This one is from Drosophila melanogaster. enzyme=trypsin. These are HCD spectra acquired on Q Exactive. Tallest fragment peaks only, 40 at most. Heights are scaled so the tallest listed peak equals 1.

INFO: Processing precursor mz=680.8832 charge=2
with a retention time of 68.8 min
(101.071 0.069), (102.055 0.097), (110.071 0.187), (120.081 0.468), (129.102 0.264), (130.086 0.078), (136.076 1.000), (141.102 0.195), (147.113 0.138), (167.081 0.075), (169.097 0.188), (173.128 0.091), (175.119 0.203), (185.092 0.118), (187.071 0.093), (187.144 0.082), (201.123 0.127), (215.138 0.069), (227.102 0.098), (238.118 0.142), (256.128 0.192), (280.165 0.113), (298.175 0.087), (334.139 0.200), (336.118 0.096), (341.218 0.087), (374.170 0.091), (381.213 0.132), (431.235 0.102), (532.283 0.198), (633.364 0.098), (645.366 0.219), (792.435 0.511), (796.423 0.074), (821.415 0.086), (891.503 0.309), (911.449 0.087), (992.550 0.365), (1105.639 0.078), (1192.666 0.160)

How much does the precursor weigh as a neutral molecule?
That works out to 1359.752 Da: (m/z − 1.00728) × 2.

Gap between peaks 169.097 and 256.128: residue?
Between the peaks lies a gap of 87.031, matching serine (S), for which the residue mass is 87.032.

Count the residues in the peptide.
A total of 14 residues.

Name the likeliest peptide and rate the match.
APSLTVFLTGGAAR
Posterior probability: 99%

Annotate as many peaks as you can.
mz,ion
792.435,y8
120.081,Imm-F
992.550,y10
891.503,y9
645.366,y7
175.119,y1
532.283,y6
141.102,a2
256.128,b3
169.097,b2
1192.666,y12
238.118,b3-H2O
201.123,internal SL
185.092,internal PS
280.165,internal PSL-H2O
431.235,y5
173.128,internal SL-CO
298.175,internal PSL
187.144,internal LT-CO
1105.639,y11
167.081,internal PS-H2O
215.138,internal LT

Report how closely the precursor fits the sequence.
Calc. m/z 680.8828, error +0.6 ppm.